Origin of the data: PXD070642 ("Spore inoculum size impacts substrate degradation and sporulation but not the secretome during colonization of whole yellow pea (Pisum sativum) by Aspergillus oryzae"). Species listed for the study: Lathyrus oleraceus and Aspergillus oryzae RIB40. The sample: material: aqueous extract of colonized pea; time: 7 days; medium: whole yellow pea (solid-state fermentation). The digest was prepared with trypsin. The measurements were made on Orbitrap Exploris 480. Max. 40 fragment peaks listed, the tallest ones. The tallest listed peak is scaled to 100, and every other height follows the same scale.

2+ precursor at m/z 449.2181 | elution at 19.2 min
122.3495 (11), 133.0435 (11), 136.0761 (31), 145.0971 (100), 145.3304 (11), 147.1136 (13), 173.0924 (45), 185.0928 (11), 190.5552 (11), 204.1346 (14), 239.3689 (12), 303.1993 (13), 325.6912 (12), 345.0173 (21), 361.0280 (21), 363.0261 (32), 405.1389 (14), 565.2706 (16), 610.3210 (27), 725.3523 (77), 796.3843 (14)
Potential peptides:
* TADGYSVGK	high, 99%
PTMs: none | Elemental formula: C38H60N10O15 | Theoretical neutral mass: 896.4240 Da | Error: -2.6 ppm | Backbone bonds with an ion: 5 of 8 | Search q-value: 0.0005 | Precursor neutral mass: 896.422 Da | Termini: one end was not made by the enzyme
Assigned peaks: Imm-Y 136.0761, a(2) 145.0971, y(1) 147.1136, b(2) 173.0924, y(2) 204.1346, y(6) 610.3210, y(7) 725.3523, y(8) 796.3843